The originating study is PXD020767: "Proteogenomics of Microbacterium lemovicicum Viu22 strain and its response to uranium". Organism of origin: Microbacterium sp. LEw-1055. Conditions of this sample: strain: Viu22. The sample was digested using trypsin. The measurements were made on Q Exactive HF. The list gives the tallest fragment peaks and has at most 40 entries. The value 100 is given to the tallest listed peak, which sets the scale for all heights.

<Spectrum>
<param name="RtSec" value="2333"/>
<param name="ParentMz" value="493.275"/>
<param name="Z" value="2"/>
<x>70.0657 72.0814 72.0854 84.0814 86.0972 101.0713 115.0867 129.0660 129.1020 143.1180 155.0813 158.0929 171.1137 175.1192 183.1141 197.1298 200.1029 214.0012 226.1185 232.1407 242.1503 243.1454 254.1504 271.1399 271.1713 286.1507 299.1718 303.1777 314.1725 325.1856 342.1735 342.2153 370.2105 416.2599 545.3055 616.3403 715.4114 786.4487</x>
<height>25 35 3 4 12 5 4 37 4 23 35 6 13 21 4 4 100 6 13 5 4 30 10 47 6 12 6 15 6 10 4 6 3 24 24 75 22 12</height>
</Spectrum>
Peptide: AGAAVAEIAGR, 99%
PTMs: none; Theoretical neutral mass: 984.5352 Da; Intensity explained: 80%; Bond coverage: 9 of 10; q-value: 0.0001; Precursor neutral mass: 984.535 Da
Peak assignments:
immonium V	72.0814
immonium L/I	86.0972
a2	101.0713
b2	129.0660
AV-CO internal	143.1180
y1-NH3	158.0929
AV internal	171.1137
y1	175.1192
b3	200.1029
y2	232.1407
AAV internal	242.1503
a4	243.1454
b4	271.1399
y3-NH3	286.1507
GAAV internal	299.1718
y3	303.1777
AEI internal	314.1725
a5	342.2153
b5	370.2105
y4	416.2599
y5	545.3055
y6	616.3403
y7	715.4114
y8	786.4487